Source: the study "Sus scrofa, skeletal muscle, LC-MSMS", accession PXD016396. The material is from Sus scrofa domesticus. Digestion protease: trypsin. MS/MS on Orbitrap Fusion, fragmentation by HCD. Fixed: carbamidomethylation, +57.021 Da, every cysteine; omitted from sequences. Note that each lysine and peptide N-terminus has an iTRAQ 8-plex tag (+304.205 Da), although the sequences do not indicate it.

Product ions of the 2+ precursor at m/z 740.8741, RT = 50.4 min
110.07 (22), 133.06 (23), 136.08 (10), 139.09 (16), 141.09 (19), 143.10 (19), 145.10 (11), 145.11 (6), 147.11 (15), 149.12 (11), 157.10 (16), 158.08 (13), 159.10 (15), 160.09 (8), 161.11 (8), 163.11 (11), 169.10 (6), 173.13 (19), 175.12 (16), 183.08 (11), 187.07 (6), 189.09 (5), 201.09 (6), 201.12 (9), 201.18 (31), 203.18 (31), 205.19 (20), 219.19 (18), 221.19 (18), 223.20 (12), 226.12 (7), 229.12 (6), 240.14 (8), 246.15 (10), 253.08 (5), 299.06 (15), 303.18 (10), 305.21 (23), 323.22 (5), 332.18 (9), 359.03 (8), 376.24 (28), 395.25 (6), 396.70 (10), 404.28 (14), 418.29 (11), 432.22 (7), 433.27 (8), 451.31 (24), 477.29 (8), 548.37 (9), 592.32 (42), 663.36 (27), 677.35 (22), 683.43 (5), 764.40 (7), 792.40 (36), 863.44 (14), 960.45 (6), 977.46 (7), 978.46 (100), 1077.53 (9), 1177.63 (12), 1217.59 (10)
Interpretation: ATDAEADVASLN [0.99]
Theoretical neutral mass: 1479.7360 Da
Precursor mass error: -1.6 ppm
Intensity explained: 34%
Bonds covered: 10 of 11
Precursor neutral mass: 1479.734 Da
Termini: one end was not made by the enzyme
Fragment matches: y1+ = 133.06; y2-NH3+ = 229.12; y2+ = 246.15; b1+ = 376.24; b2+ = 477.29; b3+ = 592.32; b4+ = 663.36; a5+ = 764.40; b5+ = 792.40; b6+ = 863.44; b7-H2O+ = 960.45; b7+ = 978.46; b8+ = 1077.53; b10-H2O+ = 1217.59